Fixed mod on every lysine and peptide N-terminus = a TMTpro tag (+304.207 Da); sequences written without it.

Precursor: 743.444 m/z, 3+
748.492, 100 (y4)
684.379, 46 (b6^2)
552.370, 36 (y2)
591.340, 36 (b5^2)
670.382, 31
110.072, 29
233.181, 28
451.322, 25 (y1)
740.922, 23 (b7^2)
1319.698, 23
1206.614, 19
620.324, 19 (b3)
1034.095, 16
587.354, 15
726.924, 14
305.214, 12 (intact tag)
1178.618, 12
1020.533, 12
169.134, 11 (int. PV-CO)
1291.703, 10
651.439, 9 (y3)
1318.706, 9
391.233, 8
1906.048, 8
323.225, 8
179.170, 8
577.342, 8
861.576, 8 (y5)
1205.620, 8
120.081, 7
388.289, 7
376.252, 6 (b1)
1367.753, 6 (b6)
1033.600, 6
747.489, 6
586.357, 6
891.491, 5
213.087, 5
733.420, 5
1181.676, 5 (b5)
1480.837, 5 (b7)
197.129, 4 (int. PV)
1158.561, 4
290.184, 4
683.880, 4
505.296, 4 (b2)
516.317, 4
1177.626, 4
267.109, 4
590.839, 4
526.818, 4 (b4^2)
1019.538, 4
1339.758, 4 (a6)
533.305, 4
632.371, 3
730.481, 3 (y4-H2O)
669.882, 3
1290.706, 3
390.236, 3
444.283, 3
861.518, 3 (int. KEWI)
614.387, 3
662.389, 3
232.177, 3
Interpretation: AEDKEWIPVTK
Certainty: confident, 99%
Mods: only the fixed ones; Chemical formula: C84[13C]21H169N17[15N]6O28; Monoisotopic mass: 2227.3034 Da; Share of listed intensity explained: 50%; Cleavages seen: 10 of 10; From protein: Small ribosomal subunit protein uS5 (Rps2, P25444); Position in protein: 55-65; Precursor neutral mass: 2227.310 Da

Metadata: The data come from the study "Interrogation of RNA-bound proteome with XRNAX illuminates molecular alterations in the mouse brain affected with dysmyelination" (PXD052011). Sample organism: Mus musculus. Proteolysis: trypsin. Acquired on Q Exactive HF-X with HCD.